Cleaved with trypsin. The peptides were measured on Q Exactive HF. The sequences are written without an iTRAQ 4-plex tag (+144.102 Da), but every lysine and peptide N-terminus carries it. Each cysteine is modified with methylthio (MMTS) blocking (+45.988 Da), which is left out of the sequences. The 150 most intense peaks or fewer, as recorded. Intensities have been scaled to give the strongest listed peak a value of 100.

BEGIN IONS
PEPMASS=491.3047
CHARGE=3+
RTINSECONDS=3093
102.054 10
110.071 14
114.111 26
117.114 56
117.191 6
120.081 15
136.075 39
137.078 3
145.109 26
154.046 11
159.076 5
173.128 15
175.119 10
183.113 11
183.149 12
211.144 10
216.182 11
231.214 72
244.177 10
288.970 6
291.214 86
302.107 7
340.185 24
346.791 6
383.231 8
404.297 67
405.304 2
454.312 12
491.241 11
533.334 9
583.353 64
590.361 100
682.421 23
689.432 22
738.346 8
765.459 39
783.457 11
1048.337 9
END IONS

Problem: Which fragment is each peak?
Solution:
291.214  y1 +K
404.297  y2 +L
533.334  y3 +E
590.361  y4 +G
689.432  y5 +V
244.177  b1 +V
454.312  b3 +PI
583.353  b4 +E
682.421  b5 +V
783.457  b6 +T
765.459  b6-H2O
216.182  a1
183.149  internal PI-CO
211.144  internal PI
340.185  internal PIE
102.054  E immonium
145.109  tag ion
114.111  tag reporter
117.114  tag reporter
405.304  y2 isotope

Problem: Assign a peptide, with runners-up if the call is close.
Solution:
* VPIEVTVGELK | 99%

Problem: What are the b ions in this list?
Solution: b1, b3, b4, b5 and b6.

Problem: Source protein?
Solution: NADP-dependent oxidoreductase domain-containing protein (TRITD_2Av1G161160, A0A9R1R7W5, Triticum turgidum), residues 138 to 148 (not unique: other genes encoding it, 4).

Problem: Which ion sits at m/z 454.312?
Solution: The ion observed at m/z 454.312 is b3. It represents the first 3 residues (VPI), charge 1+.

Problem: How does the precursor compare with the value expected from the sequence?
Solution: The m/z calculates to 491.3040, so the error is +1.5 ppm.